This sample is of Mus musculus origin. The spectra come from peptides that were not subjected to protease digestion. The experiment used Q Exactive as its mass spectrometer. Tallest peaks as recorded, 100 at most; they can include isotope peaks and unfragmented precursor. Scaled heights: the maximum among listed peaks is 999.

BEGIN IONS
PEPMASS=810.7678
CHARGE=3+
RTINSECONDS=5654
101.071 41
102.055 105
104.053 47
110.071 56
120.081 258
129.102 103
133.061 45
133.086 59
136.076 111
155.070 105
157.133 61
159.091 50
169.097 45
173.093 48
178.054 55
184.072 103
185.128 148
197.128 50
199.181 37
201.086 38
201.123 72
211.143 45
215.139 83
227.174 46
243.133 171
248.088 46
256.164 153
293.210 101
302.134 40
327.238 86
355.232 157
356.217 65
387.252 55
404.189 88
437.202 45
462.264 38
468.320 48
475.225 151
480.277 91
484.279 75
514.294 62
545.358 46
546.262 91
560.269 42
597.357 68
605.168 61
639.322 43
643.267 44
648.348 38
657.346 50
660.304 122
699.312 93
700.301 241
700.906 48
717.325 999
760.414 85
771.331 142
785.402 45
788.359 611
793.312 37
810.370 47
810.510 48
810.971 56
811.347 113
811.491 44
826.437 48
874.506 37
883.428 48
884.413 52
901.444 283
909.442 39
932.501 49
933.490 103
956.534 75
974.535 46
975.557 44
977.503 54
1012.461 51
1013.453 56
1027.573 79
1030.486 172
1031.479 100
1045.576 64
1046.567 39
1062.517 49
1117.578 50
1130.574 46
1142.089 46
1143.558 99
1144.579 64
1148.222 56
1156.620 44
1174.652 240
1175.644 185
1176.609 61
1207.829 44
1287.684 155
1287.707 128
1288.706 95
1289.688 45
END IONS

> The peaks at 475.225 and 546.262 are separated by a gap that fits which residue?
The residue mass of alanine (A) is 71.037, which matches the gap of 71.037.

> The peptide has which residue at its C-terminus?
Asparagine, i.e. N.

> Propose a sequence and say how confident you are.
LAAVLEYLTAEILELAGNAARDN
Estimated confidence: 99%
Other candidates: none close

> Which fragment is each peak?
ion	m/z
E immonium	102.055
y1	133.061
Y immonium	136.076
a2	157.133
TA internal	173.093
b2	185.128
LT-H2O internal	197.128
IL-CO internal	199.181
AE internal	201.086
LT internal	215.139
IL internal	227.174
LE internal	243.133
y2	248.088
b3	256.164
TAE internal	302.134
a4	327.238
b4	355.232
EIL internal	356.217
y3	404.189
b5	468.320
y4	475.225
y5	546.262
b6	597.357
y6-NH3	643.267
y6	660.304
y7-H2O	699.312
y7-NH3	700.301
y7	717.325
b7	760.414
y8-NH3	771.331
y8	788.359
y9-H2O	883.428
y9-NH3	884.413
y9	901.444
b9-H2O	956.534
b9	974.535
y10-H2O	1012.461
y10-NH3	1013.453
b10-H2O	1027.573
y10	1030.486
b10	1045.576
y11	1143.558
b11-H2O	1156.620
b11	1174.652
b12	1287.707
b12 isotope	1288.706